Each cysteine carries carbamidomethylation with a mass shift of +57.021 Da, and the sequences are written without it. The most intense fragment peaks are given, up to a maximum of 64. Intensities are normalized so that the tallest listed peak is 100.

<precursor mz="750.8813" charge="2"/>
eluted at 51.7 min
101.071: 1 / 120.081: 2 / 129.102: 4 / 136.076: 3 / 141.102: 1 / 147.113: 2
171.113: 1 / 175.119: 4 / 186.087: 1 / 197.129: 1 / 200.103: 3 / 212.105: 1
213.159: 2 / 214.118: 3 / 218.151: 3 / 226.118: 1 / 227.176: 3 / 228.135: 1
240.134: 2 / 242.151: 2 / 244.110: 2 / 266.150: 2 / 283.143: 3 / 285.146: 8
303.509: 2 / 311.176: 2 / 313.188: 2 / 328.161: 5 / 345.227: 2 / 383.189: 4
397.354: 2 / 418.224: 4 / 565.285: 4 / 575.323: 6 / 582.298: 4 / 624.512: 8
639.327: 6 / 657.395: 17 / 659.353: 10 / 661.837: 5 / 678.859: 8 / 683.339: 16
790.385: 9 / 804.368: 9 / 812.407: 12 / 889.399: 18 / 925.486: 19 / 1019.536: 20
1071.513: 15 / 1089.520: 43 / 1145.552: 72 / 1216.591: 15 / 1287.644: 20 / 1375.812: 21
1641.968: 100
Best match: VNAAGYIETPFYR (99%)
Calculated mass: 1499.7409 Da; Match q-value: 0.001; Source protein: DNA-directed RNA polymerase subunit beta N-terminal section (rpoB1, Q8HTL6); Organism: Chlamydomonas reinhardtii; Precursor neutral mass: 1499.748 Da
Annotation:
101.071: 1 [none] / 120.081: 2 [F immonium] / 129.102: 4 [none] / 136.076: 3 [Y immonium] / 141.102: 1 [none] / 147.113: 2 [none]
171.113: 1 [none] / 175.119: 4 [y1] / 186.087: 1 [none] / 197.129: 1 [none] / 200.103: 3 [int. AAG] / 212.105: 1 [none]
213.159: 2 [none] / 214.118: 3 [b2] / 218.151: 3 [none] / 226.118: 1 [none] / 227.176: 3 [none] / 228.135: 1 [none]
240.134: 2 [none] / 242.151: 2 [none] / 244.110: 2 [none] / 266.150: 2 [none] / 283.143: 3 [none] / 285.146: 8 [none]
303.509: 2 [none] / 311.176: 2 [none] / 313.188: 2 [none] / 328.161: 5 [none] / 345.227: 2 [none] / 383.189: 4 [none]
397.354: 2 [none] / 418.224: 4 [none] / 565.285: 4 [y4-NH3] / 575.323: 6 [none] / 582.298: 4 [y4] / 624.512: 8 [none]
639.327: 6 [none] / 657.395: 17 [none] / 659.353: 10 [none] / 661.837: 5 [none] / 678.859: 8 [none] / 683.339: 16 [y5]
790.385: 9 [none] / 804.368: 9 [none] / 812.407: 12 [y6] / 889.399: 18 [none] / 925.486: 19 [y7] / 1019.536: 20 [none]
1071.513: 15 [y8-NH3] / 1089.520: 43 [none] / 1145.552: 72 [y9] / 1216.591: 15 [y10] / 1287.644: 20 [y11] / 1375.812: 21 [none]
1641.968: 100 [none]

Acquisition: Source species: Chlamydomonas reinhardtii. Sample conditions: material: cells, membrane-enriched pellet; treatment: control (UV-B blocked); time: 16 h; medium: High Salt Medium. Digestion of the proteins employed trypsin. What were the spectra measured on? Q Exactive HF.